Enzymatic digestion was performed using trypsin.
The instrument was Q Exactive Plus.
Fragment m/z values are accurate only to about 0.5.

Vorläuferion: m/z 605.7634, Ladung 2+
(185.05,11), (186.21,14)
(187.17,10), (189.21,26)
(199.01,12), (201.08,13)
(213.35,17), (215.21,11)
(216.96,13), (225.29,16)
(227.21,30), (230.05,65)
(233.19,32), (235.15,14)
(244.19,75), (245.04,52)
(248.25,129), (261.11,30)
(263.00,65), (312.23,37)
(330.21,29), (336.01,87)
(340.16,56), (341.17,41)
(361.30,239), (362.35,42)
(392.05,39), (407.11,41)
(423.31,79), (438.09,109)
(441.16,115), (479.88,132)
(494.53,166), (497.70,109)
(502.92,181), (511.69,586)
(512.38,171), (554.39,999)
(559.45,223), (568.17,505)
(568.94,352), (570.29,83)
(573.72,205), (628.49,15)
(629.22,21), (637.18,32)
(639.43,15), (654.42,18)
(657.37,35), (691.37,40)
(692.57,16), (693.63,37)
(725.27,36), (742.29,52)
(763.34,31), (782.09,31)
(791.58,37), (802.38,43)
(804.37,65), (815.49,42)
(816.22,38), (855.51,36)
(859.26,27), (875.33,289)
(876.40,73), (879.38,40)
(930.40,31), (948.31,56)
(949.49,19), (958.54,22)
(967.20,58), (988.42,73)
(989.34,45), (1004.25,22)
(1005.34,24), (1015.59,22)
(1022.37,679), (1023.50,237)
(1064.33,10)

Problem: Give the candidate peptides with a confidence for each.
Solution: FDEQHFAM(ox)IG (very strong, 99%)

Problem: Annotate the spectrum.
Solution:
y2	189.21
b2	263.00
y3	336.01
b3	392.05
y4	407.11
b7++	438.09
b4-NH3 or b8-H2O++	502.92
b8++	511.69
y5	554.39
b9++	568.17
a5	629.22
b5	657.37
y6	691.37
y7-NH3	802.38
b6	804.37
b7	875.33
b7 iso1	876.40
y8-H2O	930.40
y8	948.31
y8 iso1	949.49
b8-H2O	1004.25
b8-NH3	1005.34
b8	1022.37
b8 iso1	1023.50